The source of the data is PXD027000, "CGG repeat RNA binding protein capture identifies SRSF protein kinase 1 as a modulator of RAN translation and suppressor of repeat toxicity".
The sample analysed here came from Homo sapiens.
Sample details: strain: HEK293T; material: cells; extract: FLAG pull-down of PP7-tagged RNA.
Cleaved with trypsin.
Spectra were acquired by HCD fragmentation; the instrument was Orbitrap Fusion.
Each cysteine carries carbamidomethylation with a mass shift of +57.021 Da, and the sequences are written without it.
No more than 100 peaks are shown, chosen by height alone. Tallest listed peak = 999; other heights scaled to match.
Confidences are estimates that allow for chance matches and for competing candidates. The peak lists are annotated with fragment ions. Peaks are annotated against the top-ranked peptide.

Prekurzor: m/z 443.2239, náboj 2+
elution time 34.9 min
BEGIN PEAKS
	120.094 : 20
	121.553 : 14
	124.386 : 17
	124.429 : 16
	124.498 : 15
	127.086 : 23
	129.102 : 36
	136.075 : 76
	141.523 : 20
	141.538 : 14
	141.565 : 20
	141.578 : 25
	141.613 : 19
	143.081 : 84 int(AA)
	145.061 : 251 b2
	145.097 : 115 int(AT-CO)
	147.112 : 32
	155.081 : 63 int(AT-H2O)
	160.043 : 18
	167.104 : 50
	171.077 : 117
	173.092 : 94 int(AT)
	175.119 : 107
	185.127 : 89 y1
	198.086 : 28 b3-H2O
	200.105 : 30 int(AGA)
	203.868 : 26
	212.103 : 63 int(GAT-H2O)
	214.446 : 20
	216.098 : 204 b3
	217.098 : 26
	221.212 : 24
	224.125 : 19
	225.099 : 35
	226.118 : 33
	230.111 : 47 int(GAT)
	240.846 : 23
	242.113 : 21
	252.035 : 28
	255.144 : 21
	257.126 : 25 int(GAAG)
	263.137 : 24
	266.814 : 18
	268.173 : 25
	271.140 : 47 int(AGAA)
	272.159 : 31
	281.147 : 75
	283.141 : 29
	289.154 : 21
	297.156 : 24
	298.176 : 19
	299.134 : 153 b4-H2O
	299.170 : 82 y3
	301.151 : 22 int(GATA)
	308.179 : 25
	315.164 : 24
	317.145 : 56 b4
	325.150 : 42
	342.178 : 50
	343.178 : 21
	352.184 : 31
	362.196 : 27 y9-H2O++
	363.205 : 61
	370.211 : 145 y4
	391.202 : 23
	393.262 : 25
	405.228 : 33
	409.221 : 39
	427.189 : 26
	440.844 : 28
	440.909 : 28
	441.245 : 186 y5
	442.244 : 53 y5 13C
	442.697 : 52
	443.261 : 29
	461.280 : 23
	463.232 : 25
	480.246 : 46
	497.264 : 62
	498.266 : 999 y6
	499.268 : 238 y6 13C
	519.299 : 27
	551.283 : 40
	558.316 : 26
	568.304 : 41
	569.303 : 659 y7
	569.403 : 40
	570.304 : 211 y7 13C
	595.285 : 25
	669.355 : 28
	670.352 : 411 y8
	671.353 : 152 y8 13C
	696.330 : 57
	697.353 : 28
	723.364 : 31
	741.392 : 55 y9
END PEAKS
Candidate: SGATAGAAGGR(+10)
How sure: high
Mods: a heavy SILAC label on R11; Chemical formula: C27[13C]6H58N10[15N]4O14; Cleavages seen: 8 of 10; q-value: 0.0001; From protein: T-complex protein 1 subunit delta (CCT4, P50991); Organism: Homo sapiens; Precursor neutral mass: 884.433 Da